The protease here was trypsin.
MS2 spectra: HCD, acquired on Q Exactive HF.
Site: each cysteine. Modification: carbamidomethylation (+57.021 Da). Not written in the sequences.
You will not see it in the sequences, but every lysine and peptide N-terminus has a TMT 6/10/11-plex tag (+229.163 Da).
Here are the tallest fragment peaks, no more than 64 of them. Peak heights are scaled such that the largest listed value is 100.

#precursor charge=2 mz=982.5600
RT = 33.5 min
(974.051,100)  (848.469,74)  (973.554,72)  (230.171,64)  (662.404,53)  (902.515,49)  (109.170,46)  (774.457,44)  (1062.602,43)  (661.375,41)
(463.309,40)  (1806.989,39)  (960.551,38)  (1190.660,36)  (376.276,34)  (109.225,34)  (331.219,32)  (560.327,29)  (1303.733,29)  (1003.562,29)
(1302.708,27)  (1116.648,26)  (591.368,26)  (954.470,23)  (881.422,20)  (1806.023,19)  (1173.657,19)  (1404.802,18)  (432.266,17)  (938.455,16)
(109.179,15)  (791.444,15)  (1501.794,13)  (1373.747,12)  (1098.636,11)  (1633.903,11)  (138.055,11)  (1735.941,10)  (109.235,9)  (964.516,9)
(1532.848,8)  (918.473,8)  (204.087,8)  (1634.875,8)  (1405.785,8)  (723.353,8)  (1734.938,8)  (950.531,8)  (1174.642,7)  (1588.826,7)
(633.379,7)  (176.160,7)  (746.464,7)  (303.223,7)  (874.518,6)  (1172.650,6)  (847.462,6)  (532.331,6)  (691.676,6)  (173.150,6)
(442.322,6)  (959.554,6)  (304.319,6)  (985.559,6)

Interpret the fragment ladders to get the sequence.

The precursor sits at m/z 982.5600 with charge 2+, so the neutral mass is 1963.105 Da.

Start at 19.018 (water plus a proton) and follow the y series from the C-terminus:
y1 376.276: +357.258 = K(+229.16)
y2 463.309: +87.033 = S
y3 591.368: +128.059 = Q
y4 662.404: +71.036 = A
y5 791.444: +129.040 = E
y6 848.469: +57.025 = G
y8 1062.602: +214.133 = possibly L/I + T
y9 1190.660: +128.058 = Q
y10 1303.733: +113.073 = L/I
y12 1532.848: +229.115 = possibly Q + T
y13 1633.903: +101.055 = T
What is left from the last y ion to MH+: 330.21 = T with the terminal +229.16

Beginning at a proton (1.007), read the b ions from the N-terminus:
b1 331.219: +330.212 = T with the terminal +229.16
b2 432.266: +101.047 = T
b3 560.327: +128.061 = Q
b4 661.375: +101.048 = T
b5 774.457: +113.082 = L/I
b6 902.515: +128.058 = Q
b7 1003.562: +101.047 = T
b8 1116.648: +113.086 = L/I
b9 1173.657: +57.009 = G
b10 1302.708: +129.051 = E
b11 1373.747: +71.039 = A
b12 1501.794: +128.047 = Q
b13 1588.826: +87.032 = S
Difference between MH+ less water and the last b ion: 357.28 = K(+229.16)

Match: TTQTLQTLGEAQSK, calculated mass 1963.099 Da. The mass differences alone cannot distinguish L from I.

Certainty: 0.99
Fragment assignments: 974.051 is precursor-NH3^2, 848.469 is y6, 973.554 is precursor-H2O^2, 230.171 is whole tag, 662.404 is y4, 902.515 is b6, 774.457 is b5, 1062.602 is y8, 661.375 is b4, 463.309 is y2, 1190.660 is y9, 376.276 is y1, 331.219 is b1, 560.327 is b3, 1303.733 is y10, 1003.562 is b7, 1302.708 is b10, 1116.648 is b8, 591.368 is y3, 1173.657 is b9, 1404.802 is y11, 432.266 is b2, 791.444 is y5, 1501.794 is b12, 1373.747 is b11, 1098.636 is b8-H2O, 1633.903 is y13, 1532.848 is y12, 1588.826 is b13, 633.379 is a4, 746.464 is a5, 303.223 is a1, 874.518 is a6, 1172.650 is y9-H2O, 532.331 is a3, 985.559 is b7-H2O